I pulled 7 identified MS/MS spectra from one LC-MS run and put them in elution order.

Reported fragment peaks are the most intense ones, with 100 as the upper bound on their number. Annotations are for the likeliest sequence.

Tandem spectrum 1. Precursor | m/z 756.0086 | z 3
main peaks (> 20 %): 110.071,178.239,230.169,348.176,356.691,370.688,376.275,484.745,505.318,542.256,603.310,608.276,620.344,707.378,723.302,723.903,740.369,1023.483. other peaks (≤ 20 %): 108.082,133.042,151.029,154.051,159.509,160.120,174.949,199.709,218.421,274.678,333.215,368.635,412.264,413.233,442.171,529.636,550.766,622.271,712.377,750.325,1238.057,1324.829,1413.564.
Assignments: 376.28 (y1) | 505.32 (y2) | 620.34 (y3) | 707.38 (y4) | 1023.48 (y7) | 1413.56 (y10) | 603.31 (b3) | 740.37 (b4) | 370.69 (b4(2+)) | 484.75 (b6(2+)) | 542.26 (b7(2+)) | 622.27 (b8(2+)) | 723.30 (b10(2+)) | 712.38 (a4) | 750.33 (p-NH3(3+)) | 110.07 (imm H) | 133.04 (imm C(cam)) | 230.17 (tag ion)
Proposed peptide: (+229.16)-VC(+57.02)NHLDDC(+57.02)SDNSDEK(+229.16) (99%)
Chemical formula: C84[13C]8H146N24[15N]2O36S2
Precursor mass error: -0.2 ppm
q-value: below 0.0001
Protein: EGF-like domain-containing protein (LRP2, A0ABI8A380)
Protein's organism: Felis catus

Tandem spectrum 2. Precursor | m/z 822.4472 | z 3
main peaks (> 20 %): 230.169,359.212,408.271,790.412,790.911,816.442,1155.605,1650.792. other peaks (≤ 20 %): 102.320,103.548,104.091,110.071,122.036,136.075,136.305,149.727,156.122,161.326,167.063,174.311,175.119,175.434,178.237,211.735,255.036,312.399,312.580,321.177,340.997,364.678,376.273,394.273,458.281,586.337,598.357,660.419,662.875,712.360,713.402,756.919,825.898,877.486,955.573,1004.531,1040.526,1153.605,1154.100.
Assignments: 175.12 (y1) | 712.36 (y6) | 1040.53 (y9) | 1650.79 (y15) | 825.90 (y15(2+)) | 1004.53 (y16(2+)) | 359.21 (b1) | 458.28 (b2) | 408.27 (b3(2+)) | 598.36 (b7(2+)) | 662.88 (b8(2+)) | 713.40 (b9(2+)) | 756.92 (b10(2+)) | 877.49 (b12(2+)) | 816.44 (p-H2O(3+)) | 136.08 (imm Y) | 230.17 (tag ion)
Proposed peptide: (+229.16)-EVK(+229.16)PPGEETSQLYSISSR (99%)
Chemical formula: C102[13C]8H179N25[15N]2O36
Precursor mass error: -0.7 ppm
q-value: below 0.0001
Protein: Pro-interleukin-16 (IL16, A0ABI7ZVL7)
Protein's organism: Felis catus

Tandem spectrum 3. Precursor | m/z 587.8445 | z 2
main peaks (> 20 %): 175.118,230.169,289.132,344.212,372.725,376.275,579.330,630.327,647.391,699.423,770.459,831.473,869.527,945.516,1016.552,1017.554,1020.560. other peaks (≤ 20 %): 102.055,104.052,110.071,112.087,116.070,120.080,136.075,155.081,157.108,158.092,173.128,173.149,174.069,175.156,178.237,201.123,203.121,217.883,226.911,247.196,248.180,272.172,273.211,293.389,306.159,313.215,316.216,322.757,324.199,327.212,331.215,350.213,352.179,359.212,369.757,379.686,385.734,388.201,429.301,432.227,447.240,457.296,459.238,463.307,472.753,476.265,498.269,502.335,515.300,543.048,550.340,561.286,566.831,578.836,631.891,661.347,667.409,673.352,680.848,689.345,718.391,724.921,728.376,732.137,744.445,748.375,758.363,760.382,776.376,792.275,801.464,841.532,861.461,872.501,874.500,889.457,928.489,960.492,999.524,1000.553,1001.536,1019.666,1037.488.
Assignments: 175.12 (y1) | 306.16 (y2) | 476.27 (y4) | 718.39 (y6) | 831.47 (y7) | 344.21 (b1) | 457.30 (b2) | 699.42 (b4) | 770.46 (b5) | 869.53 (b6) | 157.11 (y1-H2O) | 158.09 (y1-NH3) | 289.13 (y2-NH3) | 388.20 (y3-NH3) | 459.24 (y4-NH3) | 316.22 (a1) | 429.30 (a2) | 841.53 (a6) | 578.84 (p-H2O(2+)) | 579.33 (p-NH3(2+)) | 102.06 (imm E) | 104.05 (imm M) | 112.09 (imm R-NH3) | 230.17 (tag ion)
Proposed peptide: (+229.16)-NIELAVMR (99%)
Chemical formula: C48[13C]4H92N13[15N]O14S
Precursor mass error: +0.2 ppm
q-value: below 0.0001
Protein: Proteasome subunit alpha type (PSMA7, A0ABI7WH12)
Protein's organism: Felis catus

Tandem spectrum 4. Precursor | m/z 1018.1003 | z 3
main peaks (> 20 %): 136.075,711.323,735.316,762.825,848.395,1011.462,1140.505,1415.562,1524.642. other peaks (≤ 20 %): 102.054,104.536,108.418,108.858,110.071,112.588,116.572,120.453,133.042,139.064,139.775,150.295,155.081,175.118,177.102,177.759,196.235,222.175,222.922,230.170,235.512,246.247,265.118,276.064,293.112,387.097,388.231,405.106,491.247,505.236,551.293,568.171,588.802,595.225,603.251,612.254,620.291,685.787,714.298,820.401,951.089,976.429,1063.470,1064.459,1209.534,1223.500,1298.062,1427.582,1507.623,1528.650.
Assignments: 175.12 (y1) | 388.23 (y3) | 551.29 (y4) | 711.32 (y5) | 1063.47 (y8) | 1223.50 (y9) | 612.25 (y9(2+)) | 685.79 (y10(2+)) | 1427.58 (y11) | 714.30 (y11(2+)) | 1524.64 (y12) | 762.83 (y12(2+)) | 491.25 (b2) | 620.29 (b3) | 735.32 (b4) | 848.40 (b5) | 1011.46 (b6) | 1140.51 (b7) | 1415.56 (b9) | 1528.65 (b10) | 603.25 (y9-H2O(2+)) | 1507.62 (y12-NH3) | 820.40 (a5) | 155.08 (int(PG)) | 265.12 (int(YE-CO)) | 276.06 (int(C(+57.02)D)) | 293.11 (int(YE)) | 387.10 (int(C(+57.02)ED-H2O)) | 405.11 (int(C(+57.02)ED)) | 568.17 (int(YEC(+57.02)D)) | 102.05 (imm E) | 110.07 (imm H) | 133.04 (imm C(cam)) | 136.08 (imm Y) | 230.17 (tag ion)
Proposed peptide: (+229.16)-TC(+57.02)EDIYEC(+57.02)DIPGFC(+57.02)SQHC(+57.02)YNVR (98%)
Chemical formula: C125[13C]4H191N34[15N]O43S4
Precursor mass error: -1.0 ppm
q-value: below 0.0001
Protein: EGF-like domain-containing protein (LRP2, A0ABI8A380)
Protein's organism: Felis catus

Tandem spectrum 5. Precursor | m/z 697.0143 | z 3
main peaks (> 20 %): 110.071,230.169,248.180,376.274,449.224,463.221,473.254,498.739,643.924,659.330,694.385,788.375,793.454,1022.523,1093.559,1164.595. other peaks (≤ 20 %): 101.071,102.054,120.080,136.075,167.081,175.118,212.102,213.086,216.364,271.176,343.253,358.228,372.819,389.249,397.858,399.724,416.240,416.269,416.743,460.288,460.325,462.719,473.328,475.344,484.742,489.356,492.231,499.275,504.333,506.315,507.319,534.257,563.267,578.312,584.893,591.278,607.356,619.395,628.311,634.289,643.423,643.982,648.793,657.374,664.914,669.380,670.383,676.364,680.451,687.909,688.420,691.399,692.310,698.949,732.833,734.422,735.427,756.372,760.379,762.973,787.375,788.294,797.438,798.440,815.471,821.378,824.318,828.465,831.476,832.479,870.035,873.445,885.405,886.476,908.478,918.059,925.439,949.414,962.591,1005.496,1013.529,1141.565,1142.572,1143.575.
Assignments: 175.12 (y1) | 389.25 (y3) | 460.29 (y4) | 607.36 (y5) | 694.39 (y6) | 793.45 (y7) | 908.48 (y8) | 1022.52 (y9) | 1093.56 (y10) | 1164.60 (y11) | 358.23 (b1) | 473.25 (b2) | 659.33 (b3) | 788.38 (b4) | 925.44 (b5) | 463.22 (b5(2+)) | 498.74 (b6(2+)) | 534.26 (b7(2+)) | 591.28 (b8(2+)) | 648.79 (b9(2+)) | 271.18 (y2-NH3) | 1005.50 (y9-NH3) | 732.83 (b11-H2O(2+)) | 760.38 (a4) | 101.07 (imm Q) | 102.05 (imm E) | 110.07 (imm H) | 120.08 (imm F) | 230.17 (tag ion)
Proposed peptide: (+229.16)-QDWEHAANDVSFATIR (99%)
Chemical formula: C89[13C]4H138N25[15N]O29
Precursor mass error: -0.8 ppm
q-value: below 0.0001
Protein: Signal transducer and activator of transcription (STAT1, A0ABI7ZKF4)
Protein's organism: Felis catus

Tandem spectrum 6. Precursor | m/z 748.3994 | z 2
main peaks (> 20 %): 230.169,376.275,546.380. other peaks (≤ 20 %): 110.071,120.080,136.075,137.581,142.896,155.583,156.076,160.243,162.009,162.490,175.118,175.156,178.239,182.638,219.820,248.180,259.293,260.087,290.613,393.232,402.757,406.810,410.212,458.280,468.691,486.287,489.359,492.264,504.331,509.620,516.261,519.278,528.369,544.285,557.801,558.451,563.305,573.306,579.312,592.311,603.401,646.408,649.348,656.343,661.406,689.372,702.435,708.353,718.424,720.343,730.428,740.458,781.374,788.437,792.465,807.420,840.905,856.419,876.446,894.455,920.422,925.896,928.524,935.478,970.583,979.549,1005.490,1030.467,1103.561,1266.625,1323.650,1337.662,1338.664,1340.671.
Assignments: 175.12 (y1) | 689.37 (y6) | 788.44 (y7) | 393.23 (b1) | 579.31 (b2) | 708.35 (b3) | 807.42 (b4) | 935.48 (b5) | 1103.56 (b7) | 544.29 (y5-NH3) | 120.08 (imm F) | 136.08 (imm Y) | 230.17 (tag ion)
Proposed peptide: (+229.16)-YWEVQPAAFR (90%)
Chemical formula: C69[13C]4H103N16[15N]O17
Precursor mass error: +1.3 ppm
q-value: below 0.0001
Protein: Asporin (ASPN, A0ABI7X2L0)
Protein's organism: Felis catus

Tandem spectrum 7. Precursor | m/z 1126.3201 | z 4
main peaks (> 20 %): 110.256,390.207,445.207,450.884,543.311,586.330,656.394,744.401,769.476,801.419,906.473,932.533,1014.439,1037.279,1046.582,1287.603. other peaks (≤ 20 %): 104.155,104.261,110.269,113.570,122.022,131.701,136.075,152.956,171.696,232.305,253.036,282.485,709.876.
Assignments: 390.21 (y3) | 586.33 (y5) | 744.40 (y7) | 801.42 (y8) | 1287.60 (y12) | 543.31 (b3) | 656.39 (b4) | 769.48 (b5) | 932.53 (b6) | 1046.58 (b7) | 136.08 (imm Y)
Proposed peptide: (+229.16)-QGQIIYNWQGAQSTQDEVAASAILTAQLDEELGGTPVQSR (90%)
Chemical formula: C191[13C]4H310N53[15N]O68
Precursor mass error: -1.1 ppm
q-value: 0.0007
Protein: Gelsolin (GSN, A0ABI7X3H6)
Protein's organism: Felis catus

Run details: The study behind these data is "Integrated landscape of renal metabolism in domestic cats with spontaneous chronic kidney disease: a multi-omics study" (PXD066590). Organism(s): Felis catus. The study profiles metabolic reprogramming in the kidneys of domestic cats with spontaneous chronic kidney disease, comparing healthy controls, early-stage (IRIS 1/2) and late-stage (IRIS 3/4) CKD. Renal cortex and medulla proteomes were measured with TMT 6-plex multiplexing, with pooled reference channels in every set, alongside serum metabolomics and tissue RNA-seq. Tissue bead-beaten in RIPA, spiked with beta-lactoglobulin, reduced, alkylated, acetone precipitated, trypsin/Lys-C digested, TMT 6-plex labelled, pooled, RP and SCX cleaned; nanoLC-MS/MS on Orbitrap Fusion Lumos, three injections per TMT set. Sample conditions: material: kidney cortex. The protein sample was treated with trypsin for digestion. Instrument = Orbitrap Fusion Lumos.